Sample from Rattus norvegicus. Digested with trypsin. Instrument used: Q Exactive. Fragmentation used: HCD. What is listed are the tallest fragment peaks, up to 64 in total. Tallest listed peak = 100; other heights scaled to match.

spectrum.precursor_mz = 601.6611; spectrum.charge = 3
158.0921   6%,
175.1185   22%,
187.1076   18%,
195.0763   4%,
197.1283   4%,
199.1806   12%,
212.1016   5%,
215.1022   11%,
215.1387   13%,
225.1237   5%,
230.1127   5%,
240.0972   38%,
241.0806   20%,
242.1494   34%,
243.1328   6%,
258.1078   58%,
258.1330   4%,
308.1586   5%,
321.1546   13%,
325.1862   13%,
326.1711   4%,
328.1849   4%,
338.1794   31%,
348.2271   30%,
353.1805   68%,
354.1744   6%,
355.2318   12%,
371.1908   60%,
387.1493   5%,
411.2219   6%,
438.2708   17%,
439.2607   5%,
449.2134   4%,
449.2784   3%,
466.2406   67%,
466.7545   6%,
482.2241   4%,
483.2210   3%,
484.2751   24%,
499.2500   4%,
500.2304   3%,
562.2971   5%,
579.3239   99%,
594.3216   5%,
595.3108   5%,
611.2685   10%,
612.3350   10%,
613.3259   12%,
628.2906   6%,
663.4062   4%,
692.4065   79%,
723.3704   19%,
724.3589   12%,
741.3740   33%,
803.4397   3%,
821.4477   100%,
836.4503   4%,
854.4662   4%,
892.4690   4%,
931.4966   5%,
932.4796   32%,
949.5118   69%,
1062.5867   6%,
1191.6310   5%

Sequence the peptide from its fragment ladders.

The precursor ion at m/z 601.6611 carries charge 3+, so its neutral mass is 1801.961 Da.

Series: y; read from: C-terminus; start: water plus a proton (19.018):
y1 175.1185: +156.1007 = R
y2 338.1794: +163.0609 = Y
y3 466.2406: +128.0612 = Q
y4 579.3239: +113.0833 = L/I
y5 692.4065: +113.0826 = L/I
y6 821.4477: +129.0412 = E
y7 949.5118: +128.0641 = Q
y8 1062.5867: +113.0749 = L/I
y9 1191.6310: +129.0443 = E
From the end of the y ladder to the whole peptide (MH+): 611.34 = a gap that this step does not resolve

b fragments, read from the N-terminus, starting with one proton (1.007):
b2 258.1078: +257.1005 = a mass that would fit A + W, or E + Q
b3 371.1908: +113.0830 = L/I
b4 484.2751: +113.0843 = L/I
b5 612.3350: +128.0599 = Q
b6 741.3740: +129.0390 = E
b7 854.4662: +113.0922 = L/I

These steps get as far as [257.1005]LLQELQELLQYR, leaving the gaps open. L = Leu or Ile.

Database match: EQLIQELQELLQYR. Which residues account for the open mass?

- EQ: calculated 257.101, observed 257.1005
The whole peptide comes to 1801.957 Da, against 1801.961 measured.

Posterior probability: 99%
Fragment annotation: 175.1185 (y1 +R) | 338.1794 (y2 +Y) | 466.2406 (y3 +Q) | 579.3239 (y4 +L) | 692.4065 (y5 +L) | 821.4477 (y6 +E) | 949.5118 (y7 +Q) | 1062.5867 (y8 +L) | 1191.6310 (y9 +E) | 258.1078 (b2 +EQ) | 371.1908 (b3 +L) | 484.2751 (b4 +I) | 612.3350 (b5 +Q) | 741.3740 (b6 +E) | 854.4662 (b7 +L) | 158.0921 (y1-NH3) | 321.1546 (y2-NH3) | 449.2134 (y3-NH3) | 562.2971 (y4-NH3) | 803.4397 (y6-H2O) | 931.4966 (y7-H2O) | 932.4796 (y7-NH3) | 240.0972 (b2-H2O) | 241.0806 (b2-NH3) | 353.1805 (b3-H2O) | 594.3216 (b5-H2O) | 595.3108 (b5-NH3) | 723.3704 (b6-H2O) | 836.4503 (b7-H2O) | 230.1127 (a2) | 215.1387 (int EL-CO) | 225.1237 (int EL-H2O) | 242.1494 (int QL) | 243.1328 (int EL) | 355.2318 (int QLI) | 499.2500 (int QELQ) | 500.2304 (int ELQE)